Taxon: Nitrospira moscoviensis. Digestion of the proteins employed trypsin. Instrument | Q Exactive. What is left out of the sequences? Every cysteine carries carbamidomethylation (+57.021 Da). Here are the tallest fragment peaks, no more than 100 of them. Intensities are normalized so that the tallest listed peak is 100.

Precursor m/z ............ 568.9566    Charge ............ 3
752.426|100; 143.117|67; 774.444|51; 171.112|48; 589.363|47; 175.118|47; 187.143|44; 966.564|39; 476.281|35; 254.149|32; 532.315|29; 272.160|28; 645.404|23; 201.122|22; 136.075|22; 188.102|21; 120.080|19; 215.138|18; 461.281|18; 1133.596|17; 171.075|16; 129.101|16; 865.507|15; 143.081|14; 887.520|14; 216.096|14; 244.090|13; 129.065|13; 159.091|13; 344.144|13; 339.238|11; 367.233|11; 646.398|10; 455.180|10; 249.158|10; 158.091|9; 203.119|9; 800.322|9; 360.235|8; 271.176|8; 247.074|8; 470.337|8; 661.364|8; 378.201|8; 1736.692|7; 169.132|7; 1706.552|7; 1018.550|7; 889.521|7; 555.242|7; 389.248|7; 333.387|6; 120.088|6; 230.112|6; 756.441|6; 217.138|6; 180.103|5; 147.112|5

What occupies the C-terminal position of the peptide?
R, arginine.

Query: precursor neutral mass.
1703.848 Da, found by subtracting 1.00728 from the m/z and multiplying the difference by 3.

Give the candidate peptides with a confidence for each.
NTQDIDMIELATGKR
How sure: confident

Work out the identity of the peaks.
{"y7": 774.44, "y1": 175.12, "y5": 532.32, "y6": 645.40, "a2": 188.10, "y4": 461.28, "y10": 1133.60, "y8": 887.52, "b2": 216.10, "int(DID)": 344.14, "y1-NH3": 158.09, "b7-H2O": 800.32, "y3": 360.24, "b5-NH3": 555.24, "int(ATG)": 230.11, "y7-H2O": 756.44}
Looks chimeric with: AVTLYLSTLR/2 at m/z 568.83, with b2 171.11, b3 272.16, y3 389.25, y4 476.28, y5 589.36, y6 752.43, y7 865.51, y8 966.56